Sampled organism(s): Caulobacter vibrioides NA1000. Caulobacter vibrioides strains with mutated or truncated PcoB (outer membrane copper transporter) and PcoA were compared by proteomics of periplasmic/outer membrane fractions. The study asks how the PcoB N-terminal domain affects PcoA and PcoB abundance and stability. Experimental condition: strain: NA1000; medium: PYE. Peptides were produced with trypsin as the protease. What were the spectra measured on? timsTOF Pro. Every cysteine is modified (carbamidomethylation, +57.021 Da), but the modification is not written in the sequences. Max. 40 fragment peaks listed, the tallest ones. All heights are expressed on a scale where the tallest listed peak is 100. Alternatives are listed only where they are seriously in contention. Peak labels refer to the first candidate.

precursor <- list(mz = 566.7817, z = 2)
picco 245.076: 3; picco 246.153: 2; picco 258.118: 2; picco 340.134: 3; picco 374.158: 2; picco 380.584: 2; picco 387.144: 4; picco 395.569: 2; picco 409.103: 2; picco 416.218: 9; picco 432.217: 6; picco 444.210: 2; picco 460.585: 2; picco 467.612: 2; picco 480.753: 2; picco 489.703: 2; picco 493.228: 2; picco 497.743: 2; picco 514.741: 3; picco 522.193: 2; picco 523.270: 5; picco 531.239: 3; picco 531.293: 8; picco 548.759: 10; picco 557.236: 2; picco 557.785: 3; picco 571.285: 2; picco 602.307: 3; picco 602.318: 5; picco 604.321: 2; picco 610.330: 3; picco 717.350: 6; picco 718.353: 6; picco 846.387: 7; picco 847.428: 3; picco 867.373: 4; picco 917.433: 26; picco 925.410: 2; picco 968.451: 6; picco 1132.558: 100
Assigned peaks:
246.153  y2 +AR
432.217  y4 +GE
531.293  y5 +V
602.318  y6 +A
717.350  y7 +D
846.387  y8 +E
917.433  y9 +A
523.270  y10++ +K
416.218  b4
531.239  b5 +D
444.210  b9++
557.785  precursor-H2O++
1132.558  precursor
Candidates:
1) SKAEDAVGEAR (99%)
PTMs: none
Elemental formula: C45H77N15O19
Precursor mass error: -2.8 ppm
Intensity explained: 69%
Bonds covered: 8 of 10
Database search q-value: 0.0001
From protein: Methyl-accepting chemotaxis protein (CCNA_02940, A0A0H3CDH7)
Observed mass: 1131.549 Da
Residues the ladder does not order: G8-E9, A10-R11